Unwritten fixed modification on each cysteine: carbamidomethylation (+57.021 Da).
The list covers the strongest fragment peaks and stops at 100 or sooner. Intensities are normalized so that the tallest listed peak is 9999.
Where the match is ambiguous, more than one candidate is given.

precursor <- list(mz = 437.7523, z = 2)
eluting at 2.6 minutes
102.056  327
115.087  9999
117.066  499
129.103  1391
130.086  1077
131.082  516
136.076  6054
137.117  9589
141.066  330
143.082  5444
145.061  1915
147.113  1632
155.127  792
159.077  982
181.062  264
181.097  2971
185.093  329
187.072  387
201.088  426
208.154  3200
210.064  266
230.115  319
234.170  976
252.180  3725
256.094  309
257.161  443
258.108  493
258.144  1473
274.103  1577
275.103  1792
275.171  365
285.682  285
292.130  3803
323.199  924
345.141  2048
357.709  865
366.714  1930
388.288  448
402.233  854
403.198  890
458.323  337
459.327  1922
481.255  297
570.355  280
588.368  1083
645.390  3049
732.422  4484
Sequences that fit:
  AASGEAK[Label:13C(6)15N(2)]PK[Label:13C(6)15N(2)] | high, 99%
PTMs: a heavy SILAC label on K7 and a heavy SILAC label on K9
Calculated mass: 873.4891 Da
Intensity explained: 72%
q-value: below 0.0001
Order not fixed by the main ion series: none
Ions assigned: 115.087: a2 | 137.117: y1-H2O | 143.082: b2 | 732.422: y7 | 252.180: y2 | 208.154: int(AK[Label:13C(6)15N(2)]) | 645.390: y6 | 345.141: int(ASGE) | 366.714: y7++ | 459.327: y4 | 145.061: int(SG) | 274.103: int(SGE) | 588.368: y5 | 159.077: int(AS) | 234.170: y2-H2O | 323.199: y6++ | 357.709: y7-H2O++ | 402.233: y8++ | 155.127: y1 | 131.082: int(AS-CO) | 117.066: int(SG-CO) | 258.108: int(GEA) | 388.288: y3 | 201.088: int(EA) | 187.072: int(GE) | 141.066: int(AS-H2O) | 102.056: imm(E) | 230.115: b3 | 256.094: int(SGE-H2O) | 285.682: y5-H2O++ | 570.355: y5-H2O

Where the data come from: The specimen is from Homo sapiens. SILAC-labelled 293T nuclear extract; pull-down with biotinylated H2A or H2AK119ub1 mononucleosomes on streptavidin beads; light and heavy eluates combined, in-gel digested; nano-LC-MS/MS on Easy nLC 1000 with Q Exactive. Experimental condition: strain: HEK293T; material: nuclear extract pull-down; extract: mononucleosome pull-down, in-gel digest; bait: H2AK119ub1 mononucleosome and unmodified H2A mononucleosome mixed. Proteolysis: trypsin. How were the spectra acquired? On Q Exactive, using HCD.